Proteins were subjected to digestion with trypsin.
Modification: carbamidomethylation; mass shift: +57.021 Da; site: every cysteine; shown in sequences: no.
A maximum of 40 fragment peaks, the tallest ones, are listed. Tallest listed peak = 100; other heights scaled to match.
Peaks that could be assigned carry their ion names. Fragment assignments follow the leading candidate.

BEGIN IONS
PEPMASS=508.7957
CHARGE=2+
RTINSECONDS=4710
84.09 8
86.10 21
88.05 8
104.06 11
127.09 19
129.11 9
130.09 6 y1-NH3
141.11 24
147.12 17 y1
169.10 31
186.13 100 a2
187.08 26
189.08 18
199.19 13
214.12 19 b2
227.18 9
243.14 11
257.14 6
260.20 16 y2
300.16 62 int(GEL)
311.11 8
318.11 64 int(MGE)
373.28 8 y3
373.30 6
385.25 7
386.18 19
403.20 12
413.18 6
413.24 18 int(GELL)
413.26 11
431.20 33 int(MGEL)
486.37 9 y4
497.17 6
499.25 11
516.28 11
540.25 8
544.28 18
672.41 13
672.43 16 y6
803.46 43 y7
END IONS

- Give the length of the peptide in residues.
  Peptide length = 9 residues.

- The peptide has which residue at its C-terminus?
  Residue: lysine (K).

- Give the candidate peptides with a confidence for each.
  NVMGELLIK (confidence 99%)

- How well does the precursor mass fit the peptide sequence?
  A theoretical m/z of 508.7941 puts the error at +3.2 ppm.

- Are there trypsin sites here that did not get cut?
  No missed cleavages.

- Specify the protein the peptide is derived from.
  Uncharacterized protein (DD751_05510, A0A496H341, Helicobacter pylori), residues 136 to 144 (not unique: other genes encoding it, 38).

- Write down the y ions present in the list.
  y1, y2, y3, y4, y6 and y7.